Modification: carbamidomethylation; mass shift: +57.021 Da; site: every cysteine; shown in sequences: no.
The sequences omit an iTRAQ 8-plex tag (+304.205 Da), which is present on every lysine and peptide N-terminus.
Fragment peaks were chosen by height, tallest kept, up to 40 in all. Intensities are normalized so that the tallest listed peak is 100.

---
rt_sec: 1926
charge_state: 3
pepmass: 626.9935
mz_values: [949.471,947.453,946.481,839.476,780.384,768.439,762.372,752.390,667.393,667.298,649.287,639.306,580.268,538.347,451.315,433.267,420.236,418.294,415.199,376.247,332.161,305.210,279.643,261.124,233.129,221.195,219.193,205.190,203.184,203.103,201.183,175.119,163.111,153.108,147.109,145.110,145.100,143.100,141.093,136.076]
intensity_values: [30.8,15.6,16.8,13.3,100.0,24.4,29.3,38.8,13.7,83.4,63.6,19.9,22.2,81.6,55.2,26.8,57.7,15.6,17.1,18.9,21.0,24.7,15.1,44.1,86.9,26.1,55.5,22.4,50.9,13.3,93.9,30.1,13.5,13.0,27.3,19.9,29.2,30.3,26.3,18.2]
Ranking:
1. DCSLPYATESK: 0.99
PTMs: only the fixed ones
Formula: C67[13C]14H131N19[15N]2O27S
Calculated monoisotopic mass: 1877.9654 Da
Mass error: -3.6 ppm
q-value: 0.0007
Protein match: Fibulin-1 (FBLN1, P23142)
Observed mass: 1877.959 Da
Stretches of unproven order: P5-Y6
Peak identities: imm(Y) at 136.076, int PY-CO at 233.129, int PY at 261.124, intact tag at 305.210, int PYA at 332.161, b_1 at 420.236, y_1 at 451.315, y_2 at 538.347, b_2 at 580.268, a_3 at 639.306, b_3-H2O at 649.287, b_3 at 667.298, y_3 at 667.393, a_4 at 752.390, b_4-H2O at 762.372, y_4 at 768.439, b_4 at 780.384, y_5 at 839.476

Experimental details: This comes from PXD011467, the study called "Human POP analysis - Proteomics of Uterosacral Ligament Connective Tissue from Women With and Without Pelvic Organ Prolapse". Organism of origin: Homo sapiens. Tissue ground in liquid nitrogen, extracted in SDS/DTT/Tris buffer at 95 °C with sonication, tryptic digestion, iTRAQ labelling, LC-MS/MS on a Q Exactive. Proteins were proteolysed with trypsin. Measurements were performed with Q Exactive as the instrument.